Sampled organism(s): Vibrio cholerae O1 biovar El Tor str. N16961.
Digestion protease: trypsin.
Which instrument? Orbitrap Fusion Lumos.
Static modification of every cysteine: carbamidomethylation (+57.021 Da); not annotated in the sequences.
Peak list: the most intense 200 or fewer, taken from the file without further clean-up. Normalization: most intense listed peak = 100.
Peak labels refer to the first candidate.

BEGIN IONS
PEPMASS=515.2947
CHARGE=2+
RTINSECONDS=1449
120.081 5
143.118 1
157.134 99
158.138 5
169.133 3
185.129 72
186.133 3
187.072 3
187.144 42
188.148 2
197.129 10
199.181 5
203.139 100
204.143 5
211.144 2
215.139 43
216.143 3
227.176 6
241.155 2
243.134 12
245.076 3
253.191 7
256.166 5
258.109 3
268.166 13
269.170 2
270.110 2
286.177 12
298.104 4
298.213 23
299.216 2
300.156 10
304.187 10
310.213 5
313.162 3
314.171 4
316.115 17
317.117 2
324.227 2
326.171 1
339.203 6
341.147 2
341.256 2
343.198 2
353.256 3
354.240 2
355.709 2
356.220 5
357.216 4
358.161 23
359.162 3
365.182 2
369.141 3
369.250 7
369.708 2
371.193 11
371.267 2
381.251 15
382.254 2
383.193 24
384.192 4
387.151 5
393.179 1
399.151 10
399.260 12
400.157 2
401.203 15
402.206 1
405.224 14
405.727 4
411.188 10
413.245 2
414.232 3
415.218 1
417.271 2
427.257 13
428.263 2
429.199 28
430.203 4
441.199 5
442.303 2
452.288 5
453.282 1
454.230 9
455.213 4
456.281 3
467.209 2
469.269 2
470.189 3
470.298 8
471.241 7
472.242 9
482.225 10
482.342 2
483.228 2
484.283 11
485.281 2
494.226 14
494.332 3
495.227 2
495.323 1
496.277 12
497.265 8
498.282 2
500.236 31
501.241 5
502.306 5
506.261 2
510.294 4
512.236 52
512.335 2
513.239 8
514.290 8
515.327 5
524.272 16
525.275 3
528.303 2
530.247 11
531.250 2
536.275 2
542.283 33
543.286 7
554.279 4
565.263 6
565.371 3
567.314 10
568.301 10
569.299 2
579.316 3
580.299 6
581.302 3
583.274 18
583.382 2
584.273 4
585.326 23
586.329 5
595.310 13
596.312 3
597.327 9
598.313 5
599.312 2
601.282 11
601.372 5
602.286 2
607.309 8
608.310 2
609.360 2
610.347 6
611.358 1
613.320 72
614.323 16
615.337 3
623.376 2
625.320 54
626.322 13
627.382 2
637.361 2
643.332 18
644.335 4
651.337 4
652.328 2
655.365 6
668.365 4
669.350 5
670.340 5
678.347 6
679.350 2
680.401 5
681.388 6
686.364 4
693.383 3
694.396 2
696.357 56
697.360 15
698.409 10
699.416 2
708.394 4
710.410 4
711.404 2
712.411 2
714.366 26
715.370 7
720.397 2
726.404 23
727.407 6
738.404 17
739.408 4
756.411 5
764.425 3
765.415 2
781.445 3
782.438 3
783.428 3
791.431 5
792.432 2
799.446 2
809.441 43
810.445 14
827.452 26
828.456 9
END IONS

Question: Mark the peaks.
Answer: y2 (203.139), a2 (157.134), b6 (613.320), b2 (185.129), int(LT) (215.139), b8-H2O (809.441), int(LT-CO) (187.144), b5 (542.283), int(IEDA) (429.199), y7-H2O (714.366), b8 (827.452), b3 (298.213), int(IED) (358.161), b7 (726.404), y6-H2O (585.326), int(EDA) (316.115), b5-H2O (524.272), b6 isotope (614.323), int(DALT) (401.203), b8-H2O isotope (810.445), b4 (427.257), b6-H2O (595.310), int(IE) (243.134), y4-H2O (399.260), y3-H2O (286.177), int(LT-H2O) (197.129), a7 (698.409), int(DAL) (300.156), y3 (304.187), b8 isotope (828.456), y5-H2O (470.298), a5 (514.290), y7-H2O isotope (715.370), b5 isotope (543.286), int(LI) (227.176), b7 isotope (727.407), int(LIE) (356.220), a2 isotope (158.138), int(LI-CO) (199.181), y2 isotope (204.143), y6-H2O isotope (586.329), int(IEDA) isotope (430.203), int(EDA-H2O) (298.104), b7-H2O (708.394), b2 isotope (186.133), int(DA) (187.072), b5-H2O isotope (525.275), int(LT) isotope (216.143), int(ED) (245.076), int(IED) isotope (359.162), b6-H2O isotope (596.312), a7 isotope (699.416), b3 isotope (299.216), int(EDA) isotope (317.117), int(LT-CO) isotope (188.148), b4 isotope (428.263), y4 (417.271), int(DALT) isotope (402.206)

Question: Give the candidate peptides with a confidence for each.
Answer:
#1 ALIEDALTLA (confidence 0.99)

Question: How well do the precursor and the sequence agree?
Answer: The m/z calculates to 515.2950, so the error is -0.5 ppm.